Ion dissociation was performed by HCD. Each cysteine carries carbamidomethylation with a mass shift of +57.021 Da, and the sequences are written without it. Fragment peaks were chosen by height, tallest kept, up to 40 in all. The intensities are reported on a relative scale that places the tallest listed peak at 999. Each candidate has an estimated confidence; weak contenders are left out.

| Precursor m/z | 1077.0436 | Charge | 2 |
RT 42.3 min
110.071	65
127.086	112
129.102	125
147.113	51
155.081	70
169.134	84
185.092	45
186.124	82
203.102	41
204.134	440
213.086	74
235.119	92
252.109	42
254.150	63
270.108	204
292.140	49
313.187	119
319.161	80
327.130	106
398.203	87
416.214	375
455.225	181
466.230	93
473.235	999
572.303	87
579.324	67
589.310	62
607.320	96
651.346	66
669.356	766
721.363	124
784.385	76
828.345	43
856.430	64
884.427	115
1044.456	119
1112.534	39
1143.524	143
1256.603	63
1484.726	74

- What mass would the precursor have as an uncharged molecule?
  2152.073 Da, calculated as (m/z − 1.00728) × 2.

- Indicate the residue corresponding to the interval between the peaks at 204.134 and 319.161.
  A difference of 115.027 is observed; it matches aspartate (D), residue mass 115.027.

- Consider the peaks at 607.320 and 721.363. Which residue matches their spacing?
  The gap is 114.043, which matches asparagine (N), residue mass 114.043.

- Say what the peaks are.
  [(147.11, "y1 +K"), (204.13, "y2 +G"), (319.16, "y3 +D"), (416.21, "y4 +P"), (473.24, "y5 +G"), (572.30, "y6 +V"), (669.36, "y7 +P"), (784.39, "y8 +D"), (203.10, "b2 +TT"), (607.32, "b6"), (721.36, "b7 +N"), (884.43, "b8 +Y"), (1044.46, "b9 +C"), (1143.52, "b10 +V"), (1256.60, "b11 +I"), (1484.73, "b13 +LD"), (129.10, "y1-18"), (186.12, "y2-18"), (398.20, "y4-18"), (455.23, "y5-18"), (651.35, "y7-18"), (185.09, "b2-18"), (589.31, "b6-18"), (579.32, "a6"), (856.43, "a8"), (127.09, "internal GP-28"), (155.08, "internal GP"), (213.09, "internal DP"), (235.12, "internal PH"), (252.11, "internal HN"), (254.15, "internal PVG"), (270.11, "internal GPD"), (292.14, "internal GPH"), (327.13, "internal GPDG"), (466.23, "internal PVGPD"), (110.07, "imm. H")]

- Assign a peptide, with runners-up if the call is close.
  - TTLGPHNYCVILDPVGPDGK: 99%